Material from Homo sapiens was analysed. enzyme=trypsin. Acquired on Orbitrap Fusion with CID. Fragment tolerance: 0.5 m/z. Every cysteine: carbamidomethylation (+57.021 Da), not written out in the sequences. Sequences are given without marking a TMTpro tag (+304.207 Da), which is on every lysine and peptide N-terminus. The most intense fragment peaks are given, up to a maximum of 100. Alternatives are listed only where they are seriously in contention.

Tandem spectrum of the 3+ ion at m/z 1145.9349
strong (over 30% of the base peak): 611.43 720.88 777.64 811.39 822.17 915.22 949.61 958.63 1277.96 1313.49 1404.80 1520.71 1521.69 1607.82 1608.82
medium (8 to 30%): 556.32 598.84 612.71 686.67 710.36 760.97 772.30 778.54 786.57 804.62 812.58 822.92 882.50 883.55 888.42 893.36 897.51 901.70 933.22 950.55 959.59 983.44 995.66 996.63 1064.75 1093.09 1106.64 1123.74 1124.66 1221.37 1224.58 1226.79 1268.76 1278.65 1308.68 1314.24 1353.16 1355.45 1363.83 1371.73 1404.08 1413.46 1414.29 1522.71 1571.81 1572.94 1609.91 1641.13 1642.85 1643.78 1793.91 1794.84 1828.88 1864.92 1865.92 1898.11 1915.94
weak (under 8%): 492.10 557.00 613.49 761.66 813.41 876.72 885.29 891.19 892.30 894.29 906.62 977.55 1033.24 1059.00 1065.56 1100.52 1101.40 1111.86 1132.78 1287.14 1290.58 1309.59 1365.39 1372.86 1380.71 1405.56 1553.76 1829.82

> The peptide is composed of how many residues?
25 amino acid residues.

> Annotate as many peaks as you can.
556.32: b7++ | 611.43: y2 | 686.67: b9++ | 710.36: y3 | 760.97: y11++ | 786.57: b11++ | 804.62: y12++ | 811.39: y4 | 812.58: y4 13C | 822.17: b12++ | 882.50: y5 | 883.55: y5 13C | 897.51: y13++ | 915.22: b13++ | 933.22: y14++ | 949.61: b14-H2O++ | 958.63: b14++ | 977.55: y6-H2O | 983.44: b6 | 995.66: y6 | 996.63: y6 13C | 1033.24: y16++ | 1064.75: b16++ | 1093.09: b17++ | 1106.64: y17++ or y7-NH3 | 1123.74: y7 | 1221.37: b19++ | 1224.58: b8 | 1268.76: b20-H2O++ | 1277.96: b20++ | 1290.58: y9-H2O | 1308.68: y9 | 1309.59: y9 13C | 1313.49: b21++ | 1363.83: b22++ | 1371.73: b9 | 1372.86: b9 13C | 1413.46: b23++ | 1520.71: y11 | 1521.69: y11 13C | 1553.76: b11-H2O | 1571.81: b11 | 1572.94: b11 13C | 1607.82: y12 | 1608.82: y12 13C | 1642.85: b12 | 1643.78: b12 13C | 1793.91: y13 | 1794.84: y13 13C | 1828.88: b13 | 1829.82: b13 13C | 1864.92: y14 | 1865.92: y14 13C | 1915.94: b14

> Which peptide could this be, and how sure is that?
LQGHQDQIFSLAWSPDGQQLATVCK [confident, 99%]

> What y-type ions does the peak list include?
y2, y3, y4, y5, y6, y7, y9, y11, y12, y13, y14 and y16.

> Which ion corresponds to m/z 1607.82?
The peak at m/z 1607.82 is assigned to y12, which represents the last 12 residues (SPDGQQLATVCK), charge 1+.